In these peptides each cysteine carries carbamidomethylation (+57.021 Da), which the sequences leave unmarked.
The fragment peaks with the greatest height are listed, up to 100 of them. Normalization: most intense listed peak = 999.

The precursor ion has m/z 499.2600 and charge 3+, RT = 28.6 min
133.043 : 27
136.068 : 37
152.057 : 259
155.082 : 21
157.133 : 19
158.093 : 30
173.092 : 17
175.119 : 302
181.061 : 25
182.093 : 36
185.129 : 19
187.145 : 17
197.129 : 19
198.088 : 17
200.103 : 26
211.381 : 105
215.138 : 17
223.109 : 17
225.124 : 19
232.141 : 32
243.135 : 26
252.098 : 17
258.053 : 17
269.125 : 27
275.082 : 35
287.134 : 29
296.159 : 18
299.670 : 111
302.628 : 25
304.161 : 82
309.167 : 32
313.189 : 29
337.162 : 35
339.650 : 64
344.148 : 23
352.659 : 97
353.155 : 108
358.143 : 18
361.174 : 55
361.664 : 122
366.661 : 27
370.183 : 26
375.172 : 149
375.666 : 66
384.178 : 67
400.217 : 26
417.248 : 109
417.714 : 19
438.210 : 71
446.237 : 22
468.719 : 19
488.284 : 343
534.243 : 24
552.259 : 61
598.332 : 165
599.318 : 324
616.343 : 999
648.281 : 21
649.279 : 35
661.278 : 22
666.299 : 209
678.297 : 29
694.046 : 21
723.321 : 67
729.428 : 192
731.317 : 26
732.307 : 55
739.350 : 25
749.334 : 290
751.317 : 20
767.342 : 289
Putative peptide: AGAHTNNTIQALER (confidence 99%)
Chemical formula: C61H102N22O22; Error: +2.8 ppm; Share of listed intensity explained: 76%; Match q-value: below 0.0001; Taxon: Brucella abortus; Measured neutral mass: 1494.758 Da; Stretches of unproven order: A1-A3
What each peak is:
- 175.12: y1+
- 304.16: y2+
- 417.25: y3+
- 488.28: y4+
- 616.34: y5+
- 729.43: y6+
- 200.10: b3+
- 337.16: b4+
- 438.21: b5+
- 552.26: b6+
- 666.30: b7+
- 767.34: b8+
- 384.18: b8++
- 158.09: y1-NH3+
- 287.13: y2-NH3+
- 400.22: y3-NH3+
- 598.33: y5-H2O+
- 599.32: y5-NH3+
- 299.67: y5-H2O++
- 182.09: b3-H2O+
- 534.24: b6-H2O+
- 648.28: b7-H2O+
- 649.28: b7-NH3+
- 749.33: b8-H2O+
- 375.17: b8-H2O++
- 375.67: b8-NH3++
- 309.17: a4+
- 739.35: a8+
- 157.13: internal-AL-CO
- 185.13: internal-AL
- 187.15: internal-TI-CO
- 197.13: internal-TI-H2O
- 215.14: internal-TI
- 225.12: internal-LE-H2O
- 243.14: internal-LE
- 313.19: internal-IQA
- 353.16: internal-HTN

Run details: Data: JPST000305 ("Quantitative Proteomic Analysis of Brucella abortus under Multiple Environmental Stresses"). The sample under study is from Brucella abortus. enzyme=trypsin. Instrument of acquisition: Q Exactive.